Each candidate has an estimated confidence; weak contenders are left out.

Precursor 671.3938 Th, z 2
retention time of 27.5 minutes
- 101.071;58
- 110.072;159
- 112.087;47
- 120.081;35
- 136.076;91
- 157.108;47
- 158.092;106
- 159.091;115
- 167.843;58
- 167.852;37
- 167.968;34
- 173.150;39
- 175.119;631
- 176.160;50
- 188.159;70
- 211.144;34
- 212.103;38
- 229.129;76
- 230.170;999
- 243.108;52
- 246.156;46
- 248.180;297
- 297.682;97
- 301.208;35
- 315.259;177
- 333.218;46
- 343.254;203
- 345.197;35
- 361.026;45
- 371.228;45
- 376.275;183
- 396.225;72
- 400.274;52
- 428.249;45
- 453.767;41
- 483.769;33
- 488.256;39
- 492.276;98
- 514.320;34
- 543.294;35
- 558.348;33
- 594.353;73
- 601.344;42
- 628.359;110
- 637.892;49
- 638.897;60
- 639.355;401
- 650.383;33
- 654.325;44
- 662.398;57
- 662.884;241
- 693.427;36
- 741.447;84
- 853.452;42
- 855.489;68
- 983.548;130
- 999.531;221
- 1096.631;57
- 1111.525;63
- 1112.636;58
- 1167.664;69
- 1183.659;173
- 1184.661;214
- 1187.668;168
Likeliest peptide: [TMT6plex]-IGNNLNQIAR, confident, 99%
PTMs: a TMT 6/10/11-plex tag on the N-terminus
Chemical formula: C54[13C]4H101N18[15N]O17
Calculated monoisotopic mass: 1340.7727 Da
Intensity explained: 50%
Protein match: MobC family plasmid mobilization relaxosome protein (E8L03_11415, A0ABX6NFZ1)
Residues: 59-68
Taxon: Oceanidesulfovibrio marinus
Observed mass: 1340.773 Da
Residues whose order the peaks leave open: none
Identified fragments:
* 175.119 = y1
* 246.156 = y2
* 601.344 = y5
* 999.531 = y9
* 343.254 = b1
* 400.274 = b2
* 514.320 = b3
* 628.359 = b4
* 741.447 = b5
* 855.489 = b6
* 983.548 = b7
* 1096.631 = b8
* 1167.664 = b9
* 157.108 = y1-H2O
* 158.092 = y1-NH3
* 229.129 = y2-NH3
* 315.259 = a1
* 662.884 = precursor-NH3^2
* 101.071 = immonium Q
* 112.087 = immonium R-NH3
* 230.170 = tag ion

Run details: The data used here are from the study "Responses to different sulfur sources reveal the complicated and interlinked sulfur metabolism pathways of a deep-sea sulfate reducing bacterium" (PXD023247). Species: Oceanidesulfovibrio marinus. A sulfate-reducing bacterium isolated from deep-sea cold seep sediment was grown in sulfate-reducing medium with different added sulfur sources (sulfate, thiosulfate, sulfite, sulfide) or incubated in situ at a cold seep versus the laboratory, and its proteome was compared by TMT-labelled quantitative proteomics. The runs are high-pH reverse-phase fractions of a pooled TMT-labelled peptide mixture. Sample details: run type: fraction series; strain: CS1; material: cells. Enzyme used for proteolysis: trypsin. MS2 spectra: HCD, acquired on Q Exactive Plus.